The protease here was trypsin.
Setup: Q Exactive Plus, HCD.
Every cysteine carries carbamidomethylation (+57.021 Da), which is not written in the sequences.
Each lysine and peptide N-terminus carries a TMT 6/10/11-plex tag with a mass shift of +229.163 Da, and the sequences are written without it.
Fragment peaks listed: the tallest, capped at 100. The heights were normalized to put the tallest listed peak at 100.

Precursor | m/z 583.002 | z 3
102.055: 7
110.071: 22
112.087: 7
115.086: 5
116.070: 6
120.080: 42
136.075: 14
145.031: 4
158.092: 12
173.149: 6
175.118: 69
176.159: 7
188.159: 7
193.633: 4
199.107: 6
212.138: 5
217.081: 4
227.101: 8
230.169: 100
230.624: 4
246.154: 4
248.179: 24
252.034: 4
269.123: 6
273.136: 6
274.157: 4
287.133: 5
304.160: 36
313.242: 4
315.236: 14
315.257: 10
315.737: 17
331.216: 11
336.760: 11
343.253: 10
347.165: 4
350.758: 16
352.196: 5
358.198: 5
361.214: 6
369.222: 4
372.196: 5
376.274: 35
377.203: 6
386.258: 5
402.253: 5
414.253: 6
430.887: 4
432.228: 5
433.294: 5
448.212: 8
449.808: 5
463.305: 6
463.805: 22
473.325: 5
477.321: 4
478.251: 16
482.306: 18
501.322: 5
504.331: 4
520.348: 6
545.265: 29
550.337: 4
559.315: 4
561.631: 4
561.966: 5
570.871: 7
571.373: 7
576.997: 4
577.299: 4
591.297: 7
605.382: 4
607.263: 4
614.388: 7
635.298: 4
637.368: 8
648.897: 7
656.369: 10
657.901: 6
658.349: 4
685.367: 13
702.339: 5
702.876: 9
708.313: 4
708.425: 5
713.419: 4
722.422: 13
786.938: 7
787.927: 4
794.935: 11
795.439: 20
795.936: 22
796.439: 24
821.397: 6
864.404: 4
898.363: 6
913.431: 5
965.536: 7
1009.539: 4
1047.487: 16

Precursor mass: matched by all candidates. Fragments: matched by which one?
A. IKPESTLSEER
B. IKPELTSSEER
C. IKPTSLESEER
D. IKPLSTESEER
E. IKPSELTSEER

B.

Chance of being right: 0.99
Fragment ions:
230.169  intact tag
175.118  y(1)
304.160  y(2)
463.805  b(4)++
350.758  b(2)++
1047.487  y(9)
722.422  b(9)++
158.092  y(1)-NH3
315.257  a(1)
343.253  b(1)
702.876  y(10)++
102.055  immonium E
614.388  b(7)++
571.373  b(6)++ isotope
112.087  immonium R-NH3
570.871  b(6)++
648.897  b(8)-H2O++
786.938  b(10)++
520.348  b(5)++
657.901  b(8)++
821.397  y(7)
287.133  y(2)-NH3
713.419  b(9)-H2O++
605.382  b(7)-H2O++
708.313  y(6)
576.997  parent-H2O+++
607.263  y(5)